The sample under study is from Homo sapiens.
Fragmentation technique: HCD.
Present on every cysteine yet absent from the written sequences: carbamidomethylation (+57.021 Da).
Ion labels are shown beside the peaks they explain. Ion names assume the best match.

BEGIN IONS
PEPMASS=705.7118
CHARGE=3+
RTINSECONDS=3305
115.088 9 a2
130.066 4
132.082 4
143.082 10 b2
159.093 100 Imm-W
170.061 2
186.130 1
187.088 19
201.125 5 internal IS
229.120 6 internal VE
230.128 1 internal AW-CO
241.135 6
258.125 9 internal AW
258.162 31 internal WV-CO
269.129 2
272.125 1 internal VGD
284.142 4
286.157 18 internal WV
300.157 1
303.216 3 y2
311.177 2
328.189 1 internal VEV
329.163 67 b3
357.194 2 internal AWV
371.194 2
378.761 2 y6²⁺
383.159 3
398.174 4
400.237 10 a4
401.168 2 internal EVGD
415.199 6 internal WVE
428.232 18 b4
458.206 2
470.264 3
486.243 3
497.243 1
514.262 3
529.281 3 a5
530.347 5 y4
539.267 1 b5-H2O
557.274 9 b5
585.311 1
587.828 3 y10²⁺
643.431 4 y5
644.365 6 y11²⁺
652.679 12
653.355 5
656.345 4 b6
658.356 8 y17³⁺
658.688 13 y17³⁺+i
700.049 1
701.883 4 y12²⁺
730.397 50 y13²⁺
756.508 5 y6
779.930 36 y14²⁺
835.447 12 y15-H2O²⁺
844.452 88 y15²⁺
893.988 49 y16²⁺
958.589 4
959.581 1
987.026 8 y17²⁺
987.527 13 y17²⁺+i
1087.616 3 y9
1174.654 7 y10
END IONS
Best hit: AAWVEVGDISESDLLNLRK
Confidence in the match: 0.99
Elemental formula: C93H151N25O31
Share of listed intensity explained: 87%
Protein: Transketolase-like protein 2 (TKTL2, Q9H0I9)
Observed mass: 2114.114 Da